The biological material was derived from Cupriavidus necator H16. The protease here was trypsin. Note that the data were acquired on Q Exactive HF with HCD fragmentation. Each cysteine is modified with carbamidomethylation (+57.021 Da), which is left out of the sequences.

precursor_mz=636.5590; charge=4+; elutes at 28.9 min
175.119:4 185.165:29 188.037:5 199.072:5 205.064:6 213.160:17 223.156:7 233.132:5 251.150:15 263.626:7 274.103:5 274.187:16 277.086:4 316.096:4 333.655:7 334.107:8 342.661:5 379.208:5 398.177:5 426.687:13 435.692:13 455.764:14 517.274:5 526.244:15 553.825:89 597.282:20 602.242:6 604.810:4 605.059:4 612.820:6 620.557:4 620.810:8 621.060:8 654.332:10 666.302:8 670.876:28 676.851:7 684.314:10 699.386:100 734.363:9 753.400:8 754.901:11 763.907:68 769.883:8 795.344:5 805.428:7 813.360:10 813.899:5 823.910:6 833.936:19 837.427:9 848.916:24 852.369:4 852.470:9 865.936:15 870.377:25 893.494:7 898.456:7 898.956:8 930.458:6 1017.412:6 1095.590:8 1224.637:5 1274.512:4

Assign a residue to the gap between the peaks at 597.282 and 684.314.
A difference of 87.032 is observed; it matches serine (S), residue mass 87.032.

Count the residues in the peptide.
Residues: 24.

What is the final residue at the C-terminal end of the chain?
Arginine (R).

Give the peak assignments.
175.119 y1 +R | 455.764 y8++ | 553.825 y10++ +PV | 670.876 y12++ +AY | 699.386 y13++ +G | 763.907 y14++ +E | 837.427 y15++ +M[+15.9949] | 865.936 y16++ +G | 930.458 y17++ +E | 251.150 b2 +HL | 379.208 b4 +AG | 526.244 b5 +M[+15.9949] | 263.626 b5++ | 597.282 b6 +A | 684.314 b7 +S | 342.661 b7++ | 813.360 b8 +E | 870.377 b9 +G | 435.692 b9++ | 1017.412 b10 +M[+15.9949] | 602.242 b12++ +EG | 1274.512 b13 +A | 893.494 y8-NH3 | 754.901 y14-H2O++ | 805.428 y15-CH4SO++ | 833.936 y16-CH4SO++ | 898.456 y17-CH4SO++ | 666.302 b7-H2O | 333.655 b7-H2O++ | 795.344 b8-H2O | 398.177 b8-H2O++ | 852.369 b9-H2O | 426.687 b9-H2O++ | 223.156 a2 | 620.557 parent-CH4SO++++ | 205.064 int. GM[+15.9949] | 274.103 int. SEG | 277.086 int. M[+15.9949]E | 316.096 int. EGM[+15.9949]-H2O | 334.107 int. EGM[+15.9949] | 620.810 parent-CH4SO++++ isotope | 621.060 parent-CH4SO++++ 2nd isotope | 898.956 y17-CH4SO++ isotope

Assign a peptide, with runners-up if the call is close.
1) HLAGM[+15.9949]ASEGM[+15.9949]EGAYPVPLRSPQGR (very strong, 99%)

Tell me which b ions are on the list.
b2, b4, b5, b6, b7, b8, b9, b10, b12 and b13.